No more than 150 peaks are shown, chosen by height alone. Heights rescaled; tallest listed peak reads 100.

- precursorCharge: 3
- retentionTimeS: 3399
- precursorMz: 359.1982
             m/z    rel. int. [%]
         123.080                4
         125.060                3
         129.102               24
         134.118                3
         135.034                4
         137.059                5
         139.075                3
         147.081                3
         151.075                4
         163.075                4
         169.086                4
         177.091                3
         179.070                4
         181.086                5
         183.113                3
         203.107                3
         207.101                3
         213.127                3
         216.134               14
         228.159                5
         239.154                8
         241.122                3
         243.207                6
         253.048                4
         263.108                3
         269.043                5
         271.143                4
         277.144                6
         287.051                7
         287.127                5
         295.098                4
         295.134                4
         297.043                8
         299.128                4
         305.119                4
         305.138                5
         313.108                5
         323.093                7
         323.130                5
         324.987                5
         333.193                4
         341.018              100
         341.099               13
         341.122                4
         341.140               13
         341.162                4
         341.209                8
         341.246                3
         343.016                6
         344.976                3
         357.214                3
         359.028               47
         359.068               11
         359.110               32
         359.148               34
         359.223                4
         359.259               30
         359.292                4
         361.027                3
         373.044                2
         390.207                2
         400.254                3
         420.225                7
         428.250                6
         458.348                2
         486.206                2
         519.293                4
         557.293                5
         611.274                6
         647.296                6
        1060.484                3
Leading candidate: KLDAEVSKW (confidence 0.90)
PTMs: none | Formula: C49H78N12O15 | Calculated mass: 1074.5710 Da | Precursor error: +1.7 ppm | Matched intensity: 6% | Bonds covered: 5 of 8 | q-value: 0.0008 | Source protein: Catenin alpha-1 (CTNNA1, P35221) | Neutral mass: 1074.573 Da
Fragment matches:
333.193: y2
357.214: b3
400.254: a4
420.225: y3
428.250: b4
519.293: y4
557.293: b5

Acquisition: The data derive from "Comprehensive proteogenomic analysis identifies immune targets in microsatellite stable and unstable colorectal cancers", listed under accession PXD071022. The sample is from Homo sapiens. Experimental condition: material: primary tumor tissue (colon); clinical group: mucinous adenocarcinoma; extract: HLA class I peptides (W6/32 immunoprecipitation). No digest: the peptides were measured without adding a protease. Measured on Orbitrap Ascend.